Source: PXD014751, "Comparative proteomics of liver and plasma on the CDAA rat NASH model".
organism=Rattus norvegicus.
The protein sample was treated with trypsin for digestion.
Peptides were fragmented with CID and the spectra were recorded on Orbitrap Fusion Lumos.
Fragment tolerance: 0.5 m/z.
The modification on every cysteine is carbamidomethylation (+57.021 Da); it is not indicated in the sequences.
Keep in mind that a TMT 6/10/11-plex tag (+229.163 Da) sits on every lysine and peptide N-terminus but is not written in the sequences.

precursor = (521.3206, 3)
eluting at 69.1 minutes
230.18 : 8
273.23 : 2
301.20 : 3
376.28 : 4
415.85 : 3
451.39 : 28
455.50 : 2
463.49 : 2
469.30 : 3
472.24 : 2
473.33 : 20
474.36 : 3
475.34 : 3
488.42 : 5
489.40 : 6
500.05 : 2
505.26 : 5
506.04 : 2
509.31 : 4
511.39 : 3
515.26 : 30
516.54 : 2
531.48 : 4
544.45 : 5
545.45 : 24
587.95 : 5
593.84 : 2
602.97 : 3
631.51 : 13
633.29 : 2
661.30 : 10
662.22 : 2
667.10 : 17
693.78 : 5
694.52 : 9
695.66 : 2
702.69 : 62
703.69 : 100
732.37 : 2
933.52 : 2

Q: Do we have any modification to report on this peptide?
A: None to report.

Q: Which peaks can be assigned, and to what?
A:
  301.20 b1
  376.28 y1
  415.85 y3^2
  451.39 y4^2
  473.33 y2
  474.36 y2 iso1
  515.26 precursor-H2O^3
  544.45 y6^2
  545.45 b7^2
  587.95 y7^2
  631.51 y8^2
  661.30 b5
  662.22 b5 iso1
  732.37 b6

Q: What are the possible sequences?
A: ASSGEAKPK
Estimated confidence: near certain